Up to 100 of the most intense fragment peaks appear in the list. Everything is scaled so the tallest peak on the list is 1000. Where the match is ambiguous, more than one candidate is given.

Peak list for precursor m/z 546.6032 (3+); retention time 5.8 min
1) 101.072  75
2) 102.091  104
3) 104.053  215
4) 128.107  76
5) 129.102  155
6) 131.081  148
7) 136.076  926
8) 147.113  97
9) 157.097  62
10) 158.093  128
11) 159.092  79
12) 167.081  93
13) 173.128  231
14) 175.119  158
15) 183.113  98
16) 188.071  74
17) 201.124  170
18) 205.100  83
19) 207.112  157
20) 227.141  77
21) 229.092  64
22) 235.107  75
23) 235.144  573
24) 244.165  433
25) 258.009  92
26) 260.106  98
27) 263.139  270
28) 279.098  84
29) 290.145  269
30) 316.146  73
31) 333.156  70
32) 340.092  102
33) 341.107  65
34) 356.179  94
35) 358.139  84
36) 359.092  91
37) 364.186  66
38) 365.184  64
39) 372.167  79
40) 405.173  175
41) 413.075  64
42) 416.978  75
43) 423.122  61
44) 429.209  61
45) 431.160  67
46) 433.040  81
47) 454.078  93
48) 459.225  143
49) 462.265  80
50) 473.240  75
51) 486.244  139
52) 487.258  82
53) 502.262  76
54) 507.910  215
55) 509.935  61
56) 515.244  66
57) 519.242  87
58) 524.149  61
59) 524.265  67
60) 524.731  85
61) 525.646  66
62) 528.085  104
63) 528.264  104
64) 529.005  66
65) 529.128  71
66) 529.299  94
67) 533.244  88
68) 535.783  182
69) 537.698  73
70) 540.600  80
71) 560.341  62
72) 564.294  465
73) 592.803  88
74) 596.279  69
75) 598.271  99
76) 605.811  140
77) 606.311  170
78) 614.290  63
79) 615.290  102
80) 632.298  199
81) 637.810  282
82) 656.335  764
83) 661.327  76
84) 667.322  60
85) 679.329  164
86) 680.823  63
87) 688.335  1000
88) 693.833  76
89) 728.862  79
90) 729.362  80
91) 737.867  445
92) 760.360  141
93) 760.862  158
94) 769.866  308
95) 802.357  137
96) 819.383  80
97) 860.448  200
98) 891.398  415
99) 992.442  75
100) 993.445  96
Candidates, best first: unknown
Precursor neutral mass: 1636.788 Da

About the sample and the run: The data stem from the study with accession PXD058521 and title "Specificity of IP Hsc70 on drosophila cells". The sample under study is from Drosophila melanogaster. Conditions of this sample: material: cells. Peptides were produced with trypsin as the protease. Fragmentation by HCD; spectra measured on Q Exactive HF.